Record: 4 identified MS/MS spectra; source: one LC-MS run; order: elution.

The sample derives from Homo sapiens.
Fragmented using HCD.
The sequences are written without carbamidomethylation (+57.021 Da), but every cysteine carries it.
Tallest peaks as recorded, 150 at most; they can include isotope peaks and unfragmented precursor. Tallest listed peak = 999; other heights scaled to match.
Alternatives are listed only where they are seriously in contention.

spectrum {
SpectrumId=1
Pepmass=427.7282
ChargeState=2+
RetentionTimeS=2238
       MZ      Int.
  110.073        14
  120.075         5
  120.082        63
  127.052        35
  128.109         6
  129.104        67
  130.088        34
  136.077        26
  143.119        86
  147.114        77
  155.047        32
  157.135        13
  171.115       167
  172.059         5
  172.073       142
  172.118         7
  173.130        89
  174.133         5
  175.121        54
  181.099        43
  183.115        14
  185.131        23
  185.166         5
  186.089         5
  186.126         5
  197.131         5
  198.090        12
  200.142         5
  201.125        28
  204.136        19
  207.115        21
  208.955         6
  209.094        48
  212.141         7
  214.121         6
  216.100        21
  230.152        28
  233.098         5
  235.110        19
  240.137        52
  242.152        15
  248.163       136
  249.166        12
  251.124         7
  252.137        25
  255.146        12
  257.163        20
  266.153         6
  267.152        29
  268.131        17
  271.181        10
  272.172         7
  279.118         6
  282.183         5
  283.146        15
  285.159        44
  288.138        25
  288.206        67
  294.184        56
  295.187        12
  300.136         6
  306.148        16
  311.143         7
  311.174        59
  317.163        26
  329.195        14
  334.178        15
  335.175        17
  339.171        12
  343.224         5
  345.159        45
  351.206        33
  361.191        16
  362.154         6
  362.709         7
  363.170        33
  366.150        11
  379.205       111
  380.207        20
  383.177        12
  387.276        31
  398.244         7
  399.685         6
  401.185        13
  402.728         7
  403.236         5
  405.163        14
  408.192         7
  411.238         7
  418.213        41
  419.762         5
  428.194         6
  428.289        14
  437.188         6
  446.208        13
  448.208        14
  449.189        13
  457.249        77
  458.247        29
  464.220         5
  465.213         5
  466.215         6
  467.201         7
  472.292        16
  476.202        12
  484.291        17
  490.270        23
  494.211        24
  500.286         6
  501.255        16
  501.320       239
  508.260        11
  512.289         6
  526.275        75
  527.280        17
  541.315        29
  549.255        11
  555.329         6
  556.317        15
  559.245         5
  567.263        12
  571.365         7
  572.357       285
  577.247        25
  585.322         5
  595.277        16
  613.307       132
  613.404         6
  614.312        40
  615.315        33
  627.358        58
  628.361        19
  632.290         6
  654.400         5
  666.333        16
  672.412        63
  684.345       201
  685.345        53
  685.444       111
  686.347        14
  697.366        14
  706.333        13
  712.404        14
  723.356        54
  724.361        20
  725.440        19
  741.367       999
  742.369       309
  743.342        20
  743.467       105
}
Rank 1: IGASFMTK
Reliability: almost certain
Could also be: n/a
Mass error: +5.9 ppm
Measured neutral mass: 853.442 Da
Interpreted peaks: 120.082 = imm. F, 129.104 = y1-H2O+, 130.088 = y1-NH3+, 143.119 = a2+, 147.114 = y1+, 171.115 = b2+, 172.118 = b2+ 13C, 198.090 = int. GAS-H2O, 207.115 = int. SF-CO, 216.100 = int. GAS, 230.152 = y2-H2O+, 233.098 = int. MT, 235.110 = int. SF, 242.152 = b3+, 248.163 = y2+, 249.166 = y2+ 13C, 251.124 = int. FM-CO, 279.118 = int. FM, 288.138 = int. ASF-H2O, 306.148 = int. ASF, 311.174 = b4-H2O+, 361.191 = y3-H2O+, 363.170 = int. GASF, 366.150 = int. SFM, 379.205 = y3+, 380.207 = y3+ 13C, 437.188 = int. ASFM, 467.201 = int. SFMT, 508.260 = y4-H2O+, 526.275 = y4+, 527.280 = y4+ 13C, 613.307 = y5+, 614.312 = y5+ 13C, 615.315 = y5+ 13C2, 666.333 = y6-H2O+, 684.345 = y6+, 685.345 = y6+ 13C, 686.347 = y6+ 13C2, 723.356 = y7-H2O+, 724.361 = y7-H2O+ 13C, 741.367 = y7+, 742.369 = y7+ 13C

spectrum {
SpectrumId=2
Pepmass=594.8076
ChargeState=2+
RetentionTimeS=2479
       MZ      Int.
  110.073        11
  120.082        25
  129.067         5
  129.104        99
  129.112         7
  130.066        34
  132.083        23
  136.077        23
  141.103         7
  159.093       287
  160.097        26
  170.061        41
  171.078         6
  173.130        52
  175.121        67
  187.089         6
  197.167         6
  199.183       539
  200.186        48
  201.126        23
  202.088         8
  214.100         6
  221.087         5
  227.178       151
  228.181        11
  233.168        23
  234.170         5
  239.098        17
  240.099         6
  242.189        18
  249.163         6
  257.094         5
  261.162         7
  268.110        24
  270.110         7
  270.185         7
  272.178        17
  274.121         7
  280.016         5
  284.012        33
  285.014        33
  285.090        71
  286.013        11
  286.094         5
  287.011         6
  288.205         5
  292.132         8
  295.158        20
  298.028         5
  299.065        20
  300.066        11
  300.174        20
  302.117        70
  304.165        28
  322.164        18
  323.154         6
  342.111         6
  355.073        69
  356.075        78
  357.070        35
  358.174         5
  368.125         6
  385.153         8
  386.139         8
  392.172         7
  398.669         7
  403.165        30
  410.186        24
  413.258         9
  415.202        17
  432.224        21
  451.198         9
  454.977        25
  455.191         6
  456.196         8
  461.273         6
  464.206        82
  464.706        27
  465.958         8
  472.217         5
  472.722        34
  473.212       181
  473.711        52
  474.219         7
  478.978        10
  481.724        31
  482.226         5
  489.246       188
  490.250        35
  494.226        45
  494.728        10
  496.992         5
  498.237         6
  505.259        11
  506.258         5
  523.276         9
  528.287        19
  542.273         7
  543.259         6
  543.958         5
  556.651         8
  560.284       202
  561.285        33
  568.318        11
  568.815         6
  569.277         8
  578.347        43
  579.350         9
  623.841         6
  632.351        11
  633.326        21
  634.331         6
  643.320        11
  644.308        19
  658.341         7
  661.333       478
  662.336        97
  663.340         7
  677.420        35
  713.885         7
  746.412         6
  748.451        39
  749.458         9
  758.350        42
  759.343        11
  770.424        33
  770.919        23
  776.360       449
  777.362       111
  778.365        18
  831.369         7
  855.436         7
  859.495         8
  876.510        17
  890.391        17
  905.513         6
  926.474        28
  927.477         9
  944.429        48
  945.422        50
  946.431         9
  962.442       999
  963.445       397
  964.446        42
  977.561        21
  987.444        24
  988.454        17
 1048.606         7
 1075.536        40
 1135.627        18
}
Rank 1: LIWDTAGQER
Reliability: almost certain
Could also be: n/a
Mass error: +6.0 ppm
Measured neutral mass: 1187.601 Da
Interpreted peaks: 129.067 = int. AG, 159.093 = imm. W, 160.097 = imm. W 13C, 175.121 = y1+, 199.183 = a2+, 200.186 = a2+ 13C, 227.178 = b2+, 228.181 = b2+ 13C, 272.178 = int. IW-CO, 274.121 = int. WD-CO, 300.174 = int. IW, 302.117 = int. WD, 304.165 = y2+, 322.164 = y6-H2O++, 358.174 = int. TAGQ, 385.153 = int. WDT-H2O, 403.165 = int. WDT, 413.258 = b3+, 415.202 = y3-NH3+, 432.224 = y3+, 472.217 = y4-NH3+, 472.722 = y8-H2O++, 473.212 = y8-NH3++, 473.711 = y8-NH3++ 13C, 481.724 = y8++, 482.226 = y8++ 13C, 489.246 = y4+, 490.250 = y4+ 13C, 528.287 = b4+, 542.273 = y5-H2O+, 543.259 = y5-NH3+, 560.284 = y5+, 561.285 = y5+ 13C, 643.320 = y6-H2O+, 644.308 = y6-NH3+, 661.333 = y6+, 662.336 = y6+ 13C, 663.340 = y6+ 13C2, 758.350 = y7-H2O+, 776.360 = y7+, 777.362 = y7+ 13C, 778.365 = y7+ 13C2, 944.429 = y8-H2O+, 945.422 = y8-NH3+, 946.431 = y8-NH3+ 13C, 962.442 = y8+, 963.445 = y8+ 13C, 964.446 = y8+ 13C2, 1075.536 = y9+

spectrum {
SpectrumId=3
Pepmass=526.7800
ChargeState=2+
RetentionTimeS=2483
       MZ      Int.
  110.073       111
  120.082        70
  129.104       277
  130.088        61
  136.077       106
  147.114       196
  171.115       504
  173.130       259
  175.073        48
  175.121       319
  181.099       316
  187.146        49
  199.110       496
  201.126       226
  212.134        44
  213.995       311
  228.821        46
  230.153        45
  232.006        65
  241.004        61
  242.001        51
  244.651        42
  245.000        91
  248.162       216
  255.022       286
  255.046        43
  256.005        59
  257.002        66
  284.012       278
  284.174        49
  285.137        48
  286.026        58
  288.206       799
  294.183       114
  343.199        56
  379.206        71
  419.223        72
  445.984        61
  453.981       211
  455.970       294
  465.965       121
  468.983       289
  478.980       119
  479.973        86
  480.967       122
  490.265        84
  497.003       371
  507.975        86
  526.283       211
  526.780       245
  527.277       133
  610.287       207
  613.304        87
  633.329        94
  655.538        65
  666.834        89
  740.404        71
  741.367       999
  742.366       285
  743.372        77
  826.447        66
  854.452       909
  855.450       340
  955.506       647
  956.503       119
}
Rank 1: PTIGASFMTK
Reliability: almost certain
Could also be: n/a
Mass error: +7.8 ppm
Measured neutral mass: 1051.545 Da
Interpreted peaks: 120.082 = imm. F, 129.104 = y1-H2O+, 130.088 = y1-NH3+, 147.114 = y1+, 171.115 = a2+, 181.099 = b2-H2O+, 199.110 = b2+, 230.153 = y2-H2O+, 248.162 = y2+, 294.183 = b3-H2O+, 343.199 = int. TIGA, 379.206 = y3+, 526.780 = precursor++, 527.277 = precursor++ 13C, 613.304 = y5+, 741.367 = y7+, 742.366 = y7+ 13C, 743.372 = y7+ 13C2, 854.452 = y8+, 855.450 = y8+ 13C, 955.506 = y9+, 956.503 = y9+ 13C

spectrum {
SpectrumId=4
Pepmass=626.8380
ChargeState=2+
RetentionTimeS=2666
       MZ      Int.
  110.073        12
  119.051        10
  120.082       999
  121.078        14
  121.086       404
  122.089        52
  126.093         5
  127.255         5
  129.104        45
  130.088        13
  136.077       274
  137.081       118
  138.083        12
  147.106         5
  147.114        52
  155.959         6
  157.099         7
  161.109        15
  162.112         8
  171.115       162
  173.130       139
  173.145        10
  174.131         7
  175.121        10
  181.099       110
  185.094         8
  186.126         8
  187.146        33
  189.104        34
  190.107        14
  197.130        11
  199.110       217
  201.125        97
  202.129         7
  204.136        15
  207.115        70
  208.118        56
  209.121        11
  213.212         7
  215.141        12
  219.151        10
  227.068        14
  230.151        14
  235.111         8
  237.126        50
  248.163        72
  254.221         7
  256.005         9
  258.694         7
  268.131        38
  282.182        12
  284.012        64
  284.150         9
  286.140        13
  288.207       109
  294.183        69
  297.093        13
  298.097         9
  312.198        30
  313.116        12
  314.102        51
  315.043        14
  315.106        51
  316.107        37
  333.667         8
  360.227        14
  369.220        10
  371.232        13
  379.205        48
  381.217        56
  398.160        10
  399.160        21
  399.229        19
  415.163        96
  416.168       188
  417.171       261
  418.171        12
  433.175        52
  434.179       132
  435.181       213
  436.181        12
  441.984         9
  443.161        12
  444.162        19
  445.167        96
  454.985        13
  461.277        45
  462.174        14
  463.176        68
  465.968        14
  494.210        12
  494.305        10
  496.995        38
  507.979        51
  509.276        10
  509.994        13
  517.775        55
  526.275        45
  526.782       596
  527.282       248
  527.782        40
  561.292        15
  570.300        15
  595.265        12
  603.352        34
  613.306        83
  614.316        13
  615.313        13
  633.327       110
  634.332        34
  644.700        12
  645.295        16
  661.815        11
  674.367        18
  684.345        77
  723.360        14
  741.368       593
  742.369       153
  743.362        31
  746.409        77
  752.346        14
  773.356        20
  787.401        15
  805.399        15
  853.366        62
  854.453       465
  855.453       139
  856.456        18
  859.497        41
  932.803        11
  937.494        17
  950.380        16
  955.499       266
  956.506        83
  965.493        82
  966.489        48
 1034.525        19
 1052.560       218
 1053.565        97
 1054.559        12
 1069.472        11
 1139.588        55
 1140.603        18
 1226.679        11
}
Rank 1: ISPTIGASFMTK
Reliability: almost certain
Could also be: n/a
Mass error: +6.5 ppm
Measured neutral mass: 1251.661 Da
Interpreted peaks: 120.082 = imm. F, 129.104 = y1-H2O+, 130.088 = y1-NH3+, 147.114 = y1+, 157.099 = int. SP-CO, 171.115 = int. IG, 173.130 = a2+, 181.099 = int. PT-H2O, 185.094 = int. SP, 187.146 = int. TI-CO, 197.130 = int. TI-H2O, 199.110 = int. PT, 201.125 = b2+, 202.129 = b2+ 13C, 207.115 = int. SF-CO, 215.141 = int. TI, 230.151 = y2-H2O+, 235.111 = int. SF, 248.163 = y2+, 268.131 = int. SPT-H2O, 286.140 = int. SPT, 294.183 = int. PTI-H2O, 312.198 = int. PTI, 333.667 = y6-H2O++, 369.220 = int. PTIG, 371.232 = a4+, 379.205 = y3+, 381.217 = b4-H2O+, 399.229 = b4+, 494.305 = b5-H2O+, 517.775 = y10-H2O++, 526.275 = y4+, 526.782 = y10++, 527.282 = y10++ 13C, 527.782 = y10++ 13C2, 561.292 = y11-H2O++, 570.300 = y11++, 613.306 = y5+, 684.345 = y6+, 723.360 = y7-H2O+, 741.368 = y7+, 742.369 = y7+ 13C, 854.453 = y8+, 855.453 = y8+ 13C, 856.456 = y8+ 13C2, 937.494 = y9-H2O+, 955.499 = y9+, 956.506 = y9+ 13C, 1052.560 = y10+, 1053.565 = y10+ 13C, 1054.559 = y10+ 13C2, 1139.588 = y11+